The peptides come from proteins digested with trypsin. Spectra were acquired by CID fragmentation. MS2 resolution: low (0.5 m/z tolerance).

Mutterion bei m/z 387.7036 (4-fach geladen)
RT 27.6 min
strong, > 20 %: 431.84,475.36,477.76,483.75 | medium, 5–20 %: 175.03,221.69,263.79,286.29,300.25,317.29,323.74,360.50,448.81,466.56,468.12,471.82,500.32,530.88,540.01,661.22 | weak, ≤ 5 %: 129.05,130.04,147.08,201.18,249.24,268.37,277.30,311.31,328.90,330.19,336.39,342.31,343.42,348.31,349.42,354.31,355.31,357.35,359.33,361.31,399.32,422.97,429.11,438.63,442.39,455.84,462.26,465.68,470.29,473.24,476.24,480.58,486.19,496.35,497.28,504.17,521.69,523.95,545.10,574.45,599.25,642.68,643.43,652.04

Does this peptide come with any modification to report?
No modifications to list.

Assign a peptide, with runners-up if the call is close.
VKELESSEDRLDK
Confidence: 99%
Could also be: n/a

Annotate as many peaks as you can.
475.36 y8++; 477.76 y12-H2O+++; 483.75 y12+++; 431.84 y7++; 323.74 y5++; 530.88 y9-H2O++; 468.12 b12+++; 661.22 y11++; 300.25 b5++; 470.29 b4; 147.08 y1; 599.25 b5